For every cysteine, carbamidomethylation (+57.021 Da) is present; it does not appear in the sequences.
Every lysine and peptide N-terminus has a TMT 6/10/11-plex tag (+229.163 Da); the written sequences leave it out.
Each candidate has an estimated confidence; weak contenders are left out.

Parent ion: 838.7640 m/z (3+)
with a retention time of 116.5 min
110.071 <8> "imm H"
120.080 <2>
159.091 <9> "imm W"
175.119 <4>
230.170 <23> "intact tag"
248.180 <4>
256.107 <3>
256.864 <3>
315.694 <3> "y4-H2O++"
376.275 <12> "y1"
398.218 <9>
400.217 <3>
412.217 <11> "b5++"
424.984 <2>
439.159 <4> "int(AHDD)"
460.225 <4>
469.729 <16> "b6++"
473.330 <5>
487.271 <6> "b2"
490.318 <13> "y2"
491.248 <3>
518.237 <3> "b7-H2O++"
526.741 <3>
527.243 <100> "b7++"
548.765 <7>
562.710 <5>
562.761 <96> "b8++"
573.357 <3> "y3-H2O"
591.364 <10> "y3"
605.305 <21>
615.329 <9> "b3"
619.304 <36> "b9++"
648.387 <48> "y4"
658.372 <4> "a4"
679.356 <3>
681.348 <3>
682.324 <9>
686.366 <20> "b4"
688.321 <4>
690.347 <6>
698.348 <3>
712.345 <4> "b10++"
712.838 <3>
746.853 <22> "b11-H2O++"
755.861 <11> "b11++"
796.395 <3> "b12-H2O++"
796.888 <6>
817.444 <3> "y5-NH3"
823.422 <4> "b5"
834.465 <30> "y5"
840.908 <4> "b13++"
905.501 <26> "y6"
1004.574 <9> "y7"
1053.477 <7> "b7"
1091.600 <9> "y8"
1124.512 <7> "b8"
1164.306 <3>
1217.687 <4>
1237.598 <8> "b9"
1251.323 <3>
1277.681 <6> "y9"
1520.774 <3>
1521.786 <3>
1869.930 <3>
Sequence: QEQAHDDAIWSVAWGTNK, probability 0.99
Modifications: only the fixed ones
Calculated mass: 2513.2705 Da
Intensity explained: 81%
Bond coverage: 16 of 17
Protein match: Superkiller complex protein 8 (WDR61, A0ABI7Z344)
Organism: Felis catus
Order not shown by the fragments: Q1-E2

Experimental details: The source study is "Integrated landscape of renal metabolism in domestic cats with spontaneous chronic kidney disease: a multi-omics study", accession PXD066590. Derived from Felis catus. Experimental condition: material: kidney cortex. Digested with trypsin. Instrument = Orbitrap Fusion Lumos.